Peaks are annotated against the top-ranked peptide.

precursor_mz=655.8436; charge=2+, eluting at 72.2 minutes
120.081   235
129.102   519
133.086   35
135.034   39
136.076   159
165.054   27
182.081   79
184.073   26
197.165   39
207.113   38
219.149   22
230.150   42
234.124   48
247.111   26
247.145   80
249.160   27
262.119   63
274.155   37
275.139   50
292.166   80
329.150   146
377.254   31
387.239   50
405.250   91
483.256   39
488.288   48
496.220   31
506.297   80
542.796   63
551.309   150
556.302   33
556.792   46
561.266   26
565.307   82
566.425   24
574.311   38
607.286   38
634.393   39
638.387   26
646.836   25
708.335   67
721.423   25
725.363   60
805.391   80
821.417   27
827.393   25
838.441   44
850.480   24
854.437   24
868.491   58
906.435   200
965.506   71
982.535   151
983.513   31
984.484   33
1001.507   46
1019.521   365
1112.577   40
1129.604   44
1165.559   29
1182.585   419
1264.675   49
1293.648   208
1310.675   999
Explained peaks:
182.081  y1 +Y
329.150  y2 +F
805.391  y6
906.435  y7 +T
1019.521  y8 +I
1182.585  y9 +Y
292.166  b2 +KY
405.250  b3 +I
506.297  b4 +T
634.393  b5 +K
721.423  b6 +S
868.491  b7 +F
982.535  b8 +N
1129.604  b9 +F
565.307  b9^2+
1001.507  y8-H2O
1165.559  y9-NH3
274.155  b2-H2O
275.139  b2-NH3
387.239  b3-H2O
488.288  b4-H2O
850.480  b7-H2O
965.506  b8-NH3
483.256  b8-NH3^2+
1112.577  b9-NH3
556.302  b9-H2O^2+
556.792  b9-NH3^2+
377.254  a3
646.836  prec-H2O^2+
1310.675  prec
230.150  internal-TK
234.124  internal-FN-CO
262.119  internal-FN
496.220  internal-SFNF
120.081  imm F
136.076  imm Y
Suggested sequence: KYITKSFNFY
Assignment confidence: secure
Close rivals: none close
PTMs: none
Monoisotopic mass: 1309.6707 Da
Precursor error: +1.5 ppm
Backbone bonds with an ion: 9 of 9
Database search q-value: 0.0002
Source protein: Poly(A)-specific ribonuclease PARN (PARN, O95453)
Residues: 82-91
Organism: Homo sapiens
Measured neutral mass: 1309.673 Da

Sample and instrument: The sample was obtained from Homo sapiens. Conditions of this sample: material: primary tumor tissue (large intestine); clinical group: colorectal adenocarcinoma; extract: HLA class I peptides (W6/32 immunoprecipitation). Undigested sample; no protease applied. What were the spectra measured on? Orbitrap Ascend.